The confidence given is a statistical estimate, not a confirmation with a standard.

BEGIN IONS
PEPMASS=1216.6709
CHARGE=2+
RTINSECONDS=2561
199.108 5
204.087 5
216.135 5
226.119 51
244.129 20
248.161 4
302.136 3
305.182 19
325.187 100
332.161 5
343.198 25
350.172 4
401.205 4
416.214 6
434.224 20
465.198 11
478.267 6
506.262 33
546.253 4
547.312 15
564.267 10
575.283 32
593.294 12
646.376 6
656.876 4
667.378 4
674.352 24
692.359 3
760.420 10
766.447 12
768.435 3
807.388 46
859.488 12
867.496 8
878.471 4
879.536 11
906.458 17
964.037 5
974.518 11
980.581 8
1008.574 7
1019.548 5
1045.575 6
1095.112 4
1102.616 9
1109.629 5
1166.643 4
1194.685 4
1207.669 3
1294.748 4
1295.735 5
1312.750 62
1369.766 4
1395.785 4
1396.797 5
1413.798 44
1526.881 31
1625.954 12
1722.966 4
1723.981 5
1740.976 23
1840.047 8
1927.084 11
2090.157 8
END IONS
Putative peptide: [Carbamidomethyl]-VSVYSVDVITPLKDVNVIEGTK (0.75)
Neutral mass: 2431.327 Da
Labelled peaks:
TP internal 199.11
a2 216.14
b2-H2O 226.12
b2 244.13
y2 248.16
SVD internal 302.14
y3 305.18
b3-H2O 325.19
SVY-H2O internal 332.16
b3 343.20
SVY internal 350.17
SVDV internal 401.21
y4-H2O 416.21
y4 434.22
YSVD internal 465.20
a4 478.27
b4 506.26
y5 547.31
b5-H2O 575.28
b5 593.29
y6 646.38
y12++ 656.88
PLKDVN internal 667.38
b6-H2O 674.35
b6 692.36
y7 760.42
b7 807.39
y8 859.49
b8 906.46
y18++ 964.04
y9 974.52
b9 1019.55
y19++ 1045.58
y20++ 1095.11
y10 1102.62
precursor-H2O++ 1207.67
y12-H2O 1294.75
y12 1312.75
y13-H2O 1395.79
y13-H2O 13C 1396.80
y13 1413.80
y14 1526.88
y15 1625.95
y16-H2O 1722.97
y16-H2O 13C 1723.98
y16 1740.98
y17 1840.05
y18 1927.08
y19 2090.16

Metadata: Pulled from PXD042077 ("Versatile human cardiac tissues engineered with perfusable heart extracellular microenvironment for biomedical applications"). The sample derives from Sus scrofa domesticus. Recorded for this sample: material: decellularized heart extracellular matrix hydrogel. The protease used was trypsin. Fragmentation by HCD; spectra measured on Q Exactive HF.